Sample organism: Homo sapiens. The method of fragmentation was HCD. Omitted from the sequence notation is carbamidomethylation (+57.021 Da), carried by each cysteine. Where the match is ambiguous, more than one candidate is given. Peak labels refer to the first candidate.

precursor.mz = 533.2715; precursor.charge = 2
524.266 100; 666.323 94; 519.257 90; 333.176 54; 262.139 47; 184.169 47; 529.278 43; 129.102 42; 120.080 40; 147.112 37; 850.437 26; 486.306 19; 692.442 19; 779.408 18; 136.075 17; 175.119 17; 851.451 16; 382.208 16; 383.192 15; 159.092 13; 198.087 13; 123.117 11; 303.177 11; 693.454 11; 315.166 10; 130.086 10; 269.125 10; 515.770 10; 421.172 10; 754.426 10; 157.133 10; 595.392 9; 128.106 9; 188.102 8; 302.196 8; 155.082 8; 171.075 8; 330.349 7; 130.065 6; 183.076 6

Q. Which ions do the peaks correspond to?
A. prec-H2O++ 524.266, y5+ 666.323, y4+ 519.257, y3+ 333.176, y2+ 262.139, b5-H2O+ 529.278, y1-H2O+ 129.102, imm(F) 120.080, y1+ 147.112, y7+ 850.437, y6+ 779.408, b4-H2O+ 382.208, b4-NH3+ 383.192, imm(W) 159.092, b2-H2O+ 198.087, y3-H2O+ 315.166, y1-NH3+ 130.086, b3-H2O+ 269.125, a2+ 188.102

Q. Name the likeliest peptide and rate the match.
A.
- QSALFWADK | 99%

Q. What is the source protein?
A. Cell division cycle protein 16 homolog (CDC16, Q13042), residues 20 to 28.

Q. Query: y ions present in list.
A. y1, y2, y3, y4, y5, y6 and y7.

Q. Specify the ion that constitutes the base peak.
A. That peak, m/z 524.266, is prec-H2O++: the whole peptide after loss of water.

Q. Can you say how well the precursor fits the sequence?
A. By calculation the m/z is 533.2718, which means an error of -0.6 ppm.